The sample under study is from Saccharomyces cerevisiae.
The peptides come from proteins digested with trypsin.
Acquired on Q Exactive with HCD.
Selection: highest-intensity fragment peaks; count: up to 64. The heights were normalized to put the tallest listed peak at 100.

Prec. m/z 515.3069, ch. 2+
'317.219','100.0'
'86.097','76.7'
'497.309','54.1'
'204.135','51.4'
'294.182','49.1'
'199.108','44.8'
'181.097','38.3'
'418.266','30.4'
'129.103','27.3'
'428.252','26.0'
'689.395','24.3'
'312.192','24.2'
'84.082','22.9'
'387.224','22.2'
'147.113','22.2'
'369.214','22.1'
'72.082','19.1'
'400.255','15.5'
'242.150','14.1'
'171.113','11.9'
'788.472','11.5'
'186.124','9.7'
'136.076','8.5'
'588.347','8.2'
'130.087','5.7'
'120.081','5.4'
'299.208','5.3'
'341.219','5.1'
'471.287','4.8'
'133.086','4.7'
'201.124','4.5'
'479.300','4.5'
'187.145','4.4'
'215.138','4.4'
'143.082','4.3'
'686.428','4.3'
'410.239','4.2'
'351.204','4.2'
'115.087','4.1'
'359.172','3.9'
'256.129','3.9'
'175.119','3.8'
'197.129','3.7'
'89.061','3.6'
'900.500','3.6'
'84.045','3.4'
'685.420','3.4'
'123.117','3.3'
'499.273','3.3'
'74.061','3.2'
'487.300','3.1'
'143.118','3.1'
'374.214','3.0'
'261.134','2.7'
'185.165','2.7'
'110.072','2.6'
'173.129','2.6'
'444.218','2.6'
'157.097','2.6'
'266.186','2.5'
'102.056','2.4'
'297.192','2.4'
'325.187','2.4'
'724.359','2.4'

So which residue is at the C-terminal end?
R, that is, arginine.

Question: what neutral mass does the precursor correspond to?
It is 1028.599 Da, since (m/z − 1.00728) × 2 gives that value.

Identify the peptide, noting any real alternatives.
AGIVTTLQAR
Posterior probability: 99%

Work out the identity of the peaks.
- Imm-L/I, 86.097
- y6+, 689.395
- Imm-V, 72.082
- b3+, 242.150
- y5+, 588.347
- b4+, 341.219
- y1+, 175.119
- Imm-Q-NH3, 84.045
- Imm-T, 74.061
- y4+, 487.300
- y3+, 374.214